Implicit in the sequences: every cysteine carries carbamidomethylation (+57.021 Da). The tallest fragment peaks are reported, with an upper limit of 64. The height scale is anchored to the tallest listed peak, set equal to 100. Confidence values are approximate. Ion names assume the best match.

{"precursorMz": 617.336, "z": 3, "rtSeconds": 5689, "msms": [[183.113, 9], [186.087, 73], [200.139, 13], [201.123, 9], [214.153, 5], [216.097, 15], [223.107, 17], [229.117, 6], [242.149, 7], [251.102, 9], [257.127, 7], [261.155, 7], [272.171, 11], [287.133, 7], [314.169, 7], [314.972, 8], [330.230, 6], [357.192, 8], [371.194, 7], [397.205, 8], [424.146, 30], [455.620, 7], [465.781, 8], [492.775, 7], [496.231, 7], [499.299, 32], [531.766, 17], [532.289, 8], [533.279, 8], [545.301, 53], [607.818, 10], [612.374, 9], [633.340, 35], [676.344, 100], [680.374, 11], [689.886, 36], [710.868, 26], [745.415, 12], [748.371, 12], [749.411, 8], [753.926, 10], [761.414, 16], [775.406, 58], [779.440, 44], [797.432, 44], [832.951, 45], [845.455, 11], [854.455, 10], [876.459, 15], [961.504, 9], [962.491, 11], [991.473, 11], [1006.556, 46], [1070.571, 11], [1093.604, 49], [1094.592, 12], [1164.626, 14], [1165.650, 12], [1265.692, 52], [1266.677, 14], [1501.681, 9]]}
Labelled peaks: 186.087 = b2, 1265.692 = y11, 1093.604 = y9, 1006.556 = y8, 832.951 = y15 2+, 779.440 = y6, 797.432 = y14 2+, 689.886 = y12 2+, 633.340 = y11 2+, 216.097 = SQ internal, 1164.626 = y10, 745.415 = y13-NH3 2+, 680.374 = y5, 753.926 = y13 2+, 242.149 = QI internal, 257.127 = b3, 287.133 = QAS internal, 214.153 = QI-CO internal
Plausible peptides:
1) GQASQITASNLVQNYKK (confidence 99%)
Theoretical neutral mass: 1848.9694 Da
Matched intensity: 43%
Bonds covered: 10 of 16
Protein: DNA replication complex GINS protein PSF3 (GINS3, Q9BRX5)
Location: 192-208
Measured neutral mass: 1848.986 Da

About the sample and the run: The sample analysed here came from Homo sapiens. Sample details: material: cell lysate tryptic digest; method: 1D RP UHPLC-MS/MS, 480 min gradient. The proteins underwent trypsin digestion. Precursor fragmentation: HCD.